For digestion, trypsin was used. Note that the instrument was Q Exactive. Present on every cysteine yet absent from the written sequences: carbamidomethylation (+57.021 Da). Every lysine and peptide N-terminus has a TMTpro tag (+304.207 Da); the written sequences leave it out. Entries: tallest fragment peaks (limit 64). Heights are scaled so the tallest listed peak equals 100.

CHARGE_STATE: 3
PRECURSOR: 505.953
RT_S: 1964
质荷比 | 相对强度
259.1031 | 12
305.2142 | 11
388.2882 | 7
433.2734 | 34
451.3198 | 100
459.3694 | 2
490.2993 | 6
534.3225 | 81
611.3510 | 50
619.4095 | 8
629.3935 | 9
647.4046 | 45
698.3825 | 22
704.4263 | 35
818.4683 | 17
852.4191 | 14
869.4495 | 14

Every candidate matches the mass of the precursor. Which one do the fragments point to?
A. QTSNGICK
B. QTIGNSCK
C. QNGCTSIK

The answer is B, QTIGNSCK. How many b and y ions match? 4 for A, 9 for B and 2 for C.

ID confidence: almost certain, 99%
Assigned peaks: y1 at 451.3198, b2 at 534.3225, y2 at 611.3510, b3 at 647.4046, b4 at 704.4263, b1 at 433.2734, y3 at 698.3825, b5 at 818.4683, y5 at 869.4495, y5-NH3 at 852.4191, GNS internal at 259.1031, whole tag at 305.2142, b3-H2O at 629.3935, a3 at 619.4095